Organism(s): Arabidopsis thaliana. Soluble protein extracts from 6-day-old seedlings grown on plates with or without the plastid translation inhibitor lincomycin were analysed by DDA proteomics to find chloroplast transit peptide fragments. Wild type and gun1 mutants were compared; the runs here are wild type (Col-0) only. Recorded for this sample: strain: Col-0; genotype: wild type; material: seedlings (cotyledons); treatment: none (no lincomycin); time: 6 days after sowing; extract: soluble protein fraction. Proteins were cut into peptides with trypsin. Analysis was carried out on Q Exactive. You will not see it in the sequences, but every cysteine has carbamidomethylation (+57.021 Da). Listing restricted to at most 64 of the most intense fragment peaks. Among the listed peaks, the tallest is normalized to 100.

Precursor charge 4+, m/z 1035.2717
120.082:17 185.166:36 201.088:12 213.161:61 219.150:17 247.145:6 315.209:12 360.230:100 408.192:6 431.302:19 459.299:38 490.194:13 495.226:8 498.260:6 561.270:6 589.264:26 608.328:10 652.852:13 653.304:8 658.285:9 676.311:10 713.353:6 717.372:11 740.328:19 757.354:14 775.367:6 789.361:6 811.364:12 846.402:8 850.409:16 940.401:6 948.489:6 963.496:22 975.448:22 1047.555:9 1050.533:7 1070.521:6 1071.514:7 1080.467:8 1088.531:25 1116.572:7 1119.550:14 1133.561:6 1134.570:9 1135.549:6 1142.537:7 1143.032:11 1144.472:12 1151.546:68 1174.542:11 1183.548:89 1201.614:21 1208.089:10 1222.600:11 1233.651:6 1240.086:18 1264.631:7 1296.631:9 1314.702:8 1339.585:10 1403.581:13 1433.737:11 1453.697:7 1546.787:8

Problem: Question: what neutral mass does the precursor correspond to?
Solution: The value is 4137.058 Da, the product of (m/z − 1.00728) and 4.

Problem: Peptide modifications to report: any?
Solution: Yes. Mods: oxidation on M30 and oxidation on M38.

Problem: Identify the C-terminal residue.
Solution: That is lysine (K).

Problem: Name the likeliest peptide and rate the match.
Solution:
- VIFVPDYNVSVAELLIPASELSQHISTAGM(ox)EASGTSNM(ox)K	0.99

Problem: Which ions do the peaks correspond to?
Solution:
408.19 y3
495.23 y4
653.30 y6
740.33 y7
811.36 y8
940.40 y9
1144.47 y11
1403.58 y14
1183.55 y23^2
789.36 y23^3
1240.09 y24^2
1296.63 y25^2
213.16 b2
360.23 b3
459.30 b4
948.49 b8
1047.56 b9
1134.57 b10
1233.65 b11
1433.74 b13
1080.47 y11-64
1339.59 y14-64
1151.55 y23-64^2
1174.54 y23-18^2
1208.09 y24-64^2
1264.63 y25-64^2
1116.57 b10-18
185.17 a2
431.30 a4
201.09 internal AE
219.15 internal FV-28
247.15 internal FV
490.19 internal PDYN
498.26 internal PASEL
589.26 internal PDYNV
120.08 imm F